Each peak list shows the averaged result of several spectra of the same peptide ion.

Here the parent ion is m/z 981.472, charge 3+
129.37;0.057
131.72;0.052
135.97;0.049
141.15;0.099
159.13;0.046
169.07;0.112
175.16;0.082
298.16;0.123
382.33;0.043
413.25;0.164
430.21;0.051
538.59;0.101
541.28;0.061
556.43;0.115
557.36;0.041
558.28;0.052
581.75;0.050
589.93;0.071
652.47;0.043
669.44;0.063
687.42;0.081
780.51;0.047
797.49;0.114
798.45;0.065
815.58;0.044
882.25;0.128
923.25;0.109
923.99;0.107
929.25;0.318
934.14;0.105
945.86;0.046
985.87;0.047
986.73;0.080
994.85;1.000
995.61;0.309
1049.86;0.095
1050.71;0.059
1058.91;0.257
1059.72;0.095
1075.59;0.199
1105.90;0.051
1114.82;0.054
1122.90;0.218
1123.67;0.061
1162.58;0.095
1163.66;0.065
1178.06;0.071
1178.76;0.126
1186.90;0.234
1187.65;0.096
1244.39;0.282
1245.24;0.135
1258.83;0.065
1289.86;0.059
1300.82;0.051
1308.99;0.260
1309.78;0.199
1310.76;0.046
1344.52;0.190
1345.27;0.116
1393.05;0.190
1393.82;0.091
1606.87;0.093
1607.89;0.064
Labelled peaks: 175.16 [y1], 556.43 [y4], 687.42 [y5], 815.58 [y6], 1075.59 [y8], 538.59 [y8++], 1162.58 [y9], 1606.87 [y13], 994.85 [y16++], 1058.91 [y17++], 1122.90 [y18++], 1186.90 [y19++], 1244.39 [y20++], 1308.99 [y21++], 1344.52 [y22++], 1393.05 [y23++], 929.25 [y23+++], 159.13 [b2], 797.49 [y6-H2O], 1049.86 [y17-H2O++], 141.15 [b2-H2O], 882.25 [y14++ or b16-H2O++], 557.36 [y4 isotope], 1607.89 [y13 isotope]
Sequences that fit:
- SAPAEDQQQPQRPSLFSPYQMPHFR | 0.99
PTMs: none
Chemical formula: C130H192N38O39S
Monoisotopic mass: 2941.3930 Da
Bond coverage: 15 of 24

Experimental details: Sampled organism(s): Zea mays. Precursor fragmentation: HCD. Fragment masses are of low resolution, good to about 0.5 m/z.